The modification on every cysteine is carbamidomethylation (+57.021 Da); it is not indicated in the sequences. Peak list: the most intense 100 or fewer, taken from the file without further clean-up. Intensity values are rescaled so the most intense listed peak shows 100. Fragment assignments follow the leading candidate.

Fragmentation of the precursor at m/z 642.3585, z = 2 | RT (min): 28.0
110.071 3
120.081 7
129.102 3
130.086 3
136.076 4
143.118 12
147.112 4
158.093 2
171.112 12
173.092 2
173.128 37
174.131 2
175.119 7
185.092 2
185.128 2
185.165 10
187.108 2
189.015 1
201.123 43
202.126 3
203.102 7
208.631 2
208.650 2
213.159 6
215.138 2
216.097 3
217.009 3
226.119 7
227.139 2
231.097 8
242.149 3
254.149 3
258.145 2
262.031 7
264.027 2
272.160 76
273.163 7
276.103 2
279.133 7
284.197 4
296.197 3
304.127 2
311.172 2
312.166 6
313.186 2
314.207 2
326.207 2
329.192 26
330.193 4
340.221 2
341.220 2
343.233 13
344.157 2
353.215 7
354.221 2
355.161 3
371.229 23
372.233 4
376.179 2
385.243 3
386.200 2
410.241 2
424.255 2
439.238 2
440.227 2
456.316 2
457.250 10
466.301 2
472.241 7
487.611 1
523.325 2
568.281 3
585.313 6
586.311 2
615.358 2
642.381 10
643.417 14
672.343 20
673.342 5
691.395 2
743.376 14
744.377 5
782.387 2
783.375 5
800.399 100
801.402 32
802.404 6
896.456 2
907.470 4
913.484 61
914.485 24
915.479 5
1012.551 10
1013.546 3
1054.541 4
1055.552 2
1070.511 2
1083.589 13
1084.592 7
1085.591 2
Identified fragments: y1 = 175.119 | y3 = 329.192 | y4 = 457.250 | y5 = 585.313 | y6 = 672.343 | y7 = 743.376 | y8 = 800.399 | y9 = 913.484 | y10 = 1012.551 | y11 = 1083.589 | b2 = 201.123 | b3 = 272.160 | b4 = 371.229 | y1-17 = 158.093 | y3-17 = 312.166 | y4-18 = 439.238 | y4-17 = 440.227 | y5-17 = 568.281 | y8-18 = 782.387 | y8-17 = 783.375 | y9-17 = 896.456 | b3-18 = 254.149 | b4-18 = 353.215 | b5-18 = 466.301 | b6-18 = 523.325 | a2 = 173.128 | a4 = 343.233 | int(AV-28) = 143.118 | int(AV) = 171.112 | int(IA) = 185.128 | int(VL-28) = 185.165 | int(VL) = 213.159 | int(SQ) = 216.097 | int(QP) = 226.119 | int(LGA) = 242.149 | int(IAV) = 284.197 | int(AVLG) = 341.220 | int(SQQ) = 344.157 | a2 isotope = 174.131 | b2 isotope = 202.126 | b3 isotope = 273.163 | y3 isotope = 330.193 | b4-18 isotope = 354.221 | b4 isotope = 372.233 | y5 isotope = 586.311 | y6 isotope = 673.342 | y7 isotope = 744.377 | y8 isotope = 801.402 | y8 2nd isotope = 802.404 | y9 isotope = 914.485 | y10 isotope = 1013.546 | y11 isotope = 1084.592 | y11 2nd isotope = 1085.591
Peptide call: SIAVLGASQQPGR
Confidence: confident, 99%
Close rivals: none
PTMs: none
Calculated monoisotopic mass: 1282.6993 Da
Matched intensity: 81%
Bond coverage: 10 of 12
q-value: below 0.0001
Precursor neutral mass: 1282.702 Da

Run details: Digested with trypsin. Acquisition: HCD on Q Exactive.